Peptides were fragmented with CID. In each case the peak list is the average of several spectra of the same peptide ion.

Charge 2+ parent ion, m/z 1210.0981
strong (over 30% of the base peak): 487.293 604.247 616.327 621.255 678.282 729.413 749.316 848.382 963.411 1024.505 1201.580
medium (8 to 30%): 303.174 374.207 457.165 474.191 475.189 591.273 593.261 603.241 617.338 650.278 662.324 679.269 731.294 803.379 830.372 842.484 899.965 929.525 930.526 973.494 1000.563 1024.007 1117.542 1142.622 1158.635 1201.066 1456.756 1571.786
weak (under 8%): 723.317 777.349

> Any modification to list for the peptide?
No modification to report.

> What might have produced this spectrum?
  DAWTFGAVDPNSGTASLLELAQR, 0.99

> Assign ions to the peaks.
| m/z | ion |
|---|---|
| 749.316 | b7+ |
| 848.382 | b8+ |
| 678.282 | b6+ |
| 487.293 | y4+ |
| 963.411 | b9+ |
| 621.255 | b5+ |
| 729.413 | y6+ |
| 1201.580 | p-NH3++ |
| 616.327 | y5+ |
| 303.174 | y2+ |
| 603.241 | b5-H2O+ |
| 930.526 | y8+ isotope |
| 374.207 | y3+ |
| 929.525 | y8+ |
| 1201.066 | p-H2O++ |
| 842.484 | y7+ |
| 1456.756 | y14+ |
| 830.372 | b8-H2O+ |
| 731.294 | b7-H2O+ |
| 1158.635 | y11+ |
| 973.494 | y19++ |
| 1571.786 | y15+ |
| 1024.007 | y20++ |
| 617.338 | y5+ isotope |
| 899.965 | y18++ |
| 1000.563 | y9+ |
| 474.191 | b4+ |
| 593.261 | a5+ |
| 650.278 | a6+ |

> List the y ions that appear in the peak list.
y2, y3, y4, y5, y6, y7, y8, y9, y11, y14, y15, y18, y19 and y20.

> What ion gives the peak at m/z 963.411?
m/z: 963.411 | Ion: b9+ | Description: the first 9 residues (DAWTFGAVD), charge 1+

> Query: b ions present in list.
b4, b5, b6, b7, b8 and b9.